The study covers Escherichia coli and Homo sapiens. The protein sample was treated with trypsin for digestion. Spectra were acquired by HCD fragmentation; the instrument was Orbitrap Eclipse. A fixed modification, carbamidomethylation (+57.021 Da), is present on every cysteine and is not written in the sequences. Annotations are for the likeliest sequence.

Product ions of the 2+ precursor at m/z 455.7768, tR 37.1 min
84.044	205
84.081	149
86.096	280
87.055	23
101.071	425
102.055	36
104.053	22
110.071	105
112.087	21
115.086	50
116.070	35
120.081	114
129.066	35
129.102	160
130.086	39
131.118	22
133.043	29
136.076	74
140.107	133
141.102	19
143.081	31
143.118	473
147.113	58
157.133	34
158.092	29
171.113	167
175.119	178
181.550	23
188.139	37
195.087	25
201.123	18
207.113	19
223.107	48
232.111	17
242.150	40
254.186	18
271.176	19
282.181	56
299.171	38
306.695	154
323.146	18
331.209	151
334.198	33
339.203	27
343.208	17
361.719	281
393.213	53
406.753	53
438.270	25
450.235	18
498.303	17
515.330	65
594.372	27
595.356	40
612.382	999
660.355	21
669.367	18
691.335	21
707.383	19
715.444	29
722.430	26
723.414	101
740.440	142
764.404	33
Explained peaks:
- y1, 175.119
- y3, 331.209
- y4, 515.330
- y5, 612.382
- y5++, 306.695
- y6, 740.440
- b2, 171.113
- b3, 299.171
- y1-NH3, 158.092
- y4-NH3, 498.303
- y5-NH3, 595.356
- y6-NH3, 723.414
- a2, 143.118
- a3, 271.176
- LQ internal, 242.150
- PK[+56.0262]-CO internal, 254.186
- PK[+56.0262] internal, 282.181
- LQP internal, 339.203
- PK[+56.0262]GV internal, 438.270
- Imm-Q-NH3, 84.044
- Imm-L/I, 86.096
- Imm-Q, 101.071
- Imm-R-NH3, 112.087
Sequence: GLQPK[+56.0262]GVR
Confidence in the match: highly likely
Molecular formula: C40H71N13O11 | Intensity explained: 65% | Bonds covered: 5 of 7 | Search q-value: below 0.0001 | Stretches of unproven order: G1-L2, G6-V7